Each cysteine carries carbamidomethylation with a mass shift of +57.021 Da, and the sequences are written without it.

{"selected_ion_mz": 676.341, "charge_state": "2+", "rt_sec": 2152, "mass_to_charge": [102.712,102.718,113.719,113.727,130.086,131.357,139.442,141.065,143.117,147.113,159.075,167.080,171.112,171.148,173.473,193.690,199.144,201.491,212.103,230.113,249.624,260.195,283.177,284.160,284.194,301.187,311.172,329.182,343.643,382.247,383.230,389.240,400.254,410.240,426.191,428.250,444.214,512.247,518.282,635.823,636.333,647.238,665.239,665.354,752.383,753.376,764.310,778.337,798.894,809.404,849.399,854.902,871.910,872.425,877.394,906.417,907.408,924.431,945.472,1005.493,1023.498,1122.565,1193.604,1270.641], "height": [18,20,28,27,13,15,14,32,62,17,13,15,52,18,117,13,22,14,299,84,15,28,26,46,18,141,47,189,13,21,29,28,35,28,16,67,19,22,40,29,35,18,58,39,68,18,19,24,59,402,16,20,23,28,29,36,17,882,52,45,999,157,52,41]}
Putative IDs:
- GTAVVN(deam)GSFEEIK (prob. 0.99)
Modifications: deamidation on N6; Calculated mass: 1350.6667 Da; Matched intensity: 80%; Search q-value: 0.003; Protein: thioredoxin-dependent peroxiredoxin (tpx1, B6K010); Organism: Schizosaccharomyces japonicus; Measured neutral mass: 1350.667 Da; Order not fixed by the main ion series: G1-T2
Fragment ions:
- 130.086: y(1)-NH3
- 141.065: b(2)-H2O
- 143.117: internal AV-CO
- 147.113: y(1)
- 159.075: b(2)
- 171.112: internal AV
- 171.148: internal VV-CO
- 199.144: internal VV
- 212.103: b(3)-H2O
- 230.113: b(3)
- 260.195: y(2)
- 301.187: a(4)
- 311.172: b(4)-H2O
- 329.182: b(4)
- 389.240: y(3)
- 400.254: a(5)
- 410.240: b(5)-H2O
- 428.250: b(5)
- 512.247: y(9)++
- 518.282: y(4)
- 665.354: y(5)
- 752.383: y(6)
- 809.404: y(7)
- 906.417: y(8)-H2O
- 907.408: y(8)-NH3
- 924.431: y(8)
- 1005.493: y(9)-H2O
- 1023.498: y(9)
- 1122.565: y(10)
- 1193.604: y(11)

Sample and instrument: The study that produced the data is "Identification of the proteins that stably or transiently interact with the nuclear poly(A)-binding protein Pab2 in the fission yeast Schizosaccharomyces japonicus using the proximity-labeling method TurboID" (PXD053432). The analysed material came from Schizosaccharomyces japonicus. Conditions of this sample: material: vegetative cells; genotype: Pab2-TurboID fusion; treatment: bait: Pab2-TurboID proximity labeling; extract: streptavidin enrichment of biotinylated proteins. The proteins underwent trypsin digestion. Run on Orbitrap Fusion, fragmented with HCD.